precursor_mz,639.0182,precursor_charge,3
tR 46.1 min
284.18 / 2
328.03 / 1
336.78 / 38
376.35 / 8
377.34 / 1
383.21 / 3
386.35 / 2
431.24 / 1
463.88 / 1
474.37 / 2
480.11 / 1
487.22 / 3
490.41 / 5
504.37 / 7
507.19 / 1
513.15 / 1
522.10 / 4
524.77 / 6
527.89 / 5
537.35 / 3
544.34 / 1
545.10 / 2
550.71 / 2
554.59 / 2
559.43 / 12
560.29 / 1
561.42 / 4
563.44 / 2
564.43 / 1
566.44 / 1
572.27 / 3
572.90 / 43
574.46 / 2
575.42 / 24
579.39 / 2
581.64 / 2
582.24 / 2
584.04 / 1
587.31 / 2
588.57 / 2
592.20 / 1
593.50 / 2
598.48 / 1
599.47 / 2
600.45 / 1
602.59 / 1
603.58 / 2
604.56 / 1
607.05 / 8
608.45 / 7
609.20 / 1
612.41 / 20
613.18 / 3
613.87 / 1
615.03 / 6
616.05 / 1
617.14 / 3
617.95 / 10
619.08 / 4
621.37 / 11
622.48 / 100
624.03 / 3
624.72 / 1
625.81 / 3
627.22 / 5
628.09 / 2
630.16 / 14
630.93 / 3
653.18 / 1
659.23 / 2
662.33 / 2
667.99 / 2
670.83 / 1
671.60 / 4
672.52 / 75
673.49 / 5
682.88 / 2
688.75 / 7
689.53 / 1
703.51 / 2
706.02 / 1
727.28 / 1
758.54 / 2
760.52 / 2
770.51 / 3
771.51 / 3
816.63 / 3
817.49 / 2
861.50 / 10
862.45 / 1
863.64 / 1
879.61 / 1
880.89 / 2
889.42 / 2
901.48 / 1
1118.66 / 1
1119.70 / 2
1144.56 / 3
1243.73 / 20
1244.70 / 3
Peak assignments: 622.48 b9++; 672.52 y4; 572.90 b8++; 336.78 y4++; 575.42 y3; 1243.73 b9; 861.50 b5; 376.35 y1; 504.37 y2; 673.49 y4 isotope; 527.89 y8++; 1244.70 b9 isotope; 537.35 b7++; 1144.56 b8; 771.51 y5; 770.51 b12++; 587.31 b3-NH3; 377.34 y1 isotope; 862.45 b5 isotope
Candidate: [TMT6plex]-VQM[Oxidation]EQPDAVPAQK[TMT6plex]
Probability correct: 99%
PTMs: a TMT 6/10/11-plex tag on the N-terminus, oxidation on M3 and a TMT 6/10/11-plex tag on K13 | Molecular formula: C77[13C]8H141N19[15N]2O26S | Precursor mass error: +2.2 ppm | Intensity explained: 60% | Cleavages seen: 7 of 12 | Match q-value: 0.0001 | Protein: Tetratricopeptide repeat protein 21B (TTC21B, Q7Z4L5) | Residues: 868-880 | Residues the ladder does not order: V1-Q5, P6-D7

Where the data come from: The sample material stems from Homo sapiens. Experimental condition: run type: fraction series; strain: Jurkat; material: cells; health: T-cell acute lymphoblastic leukemia cell line; time: 4 hours; tmt channels: vehicle (DMSO) x3, ALV1 1 µM, ALV2 1 µM; fraction: 21. Protease for the digest: trypsin. Precursors were fragmented using CID; instrument: Orbitrap Fusion Lumos. Fragment tolerance: 0.5 m/z.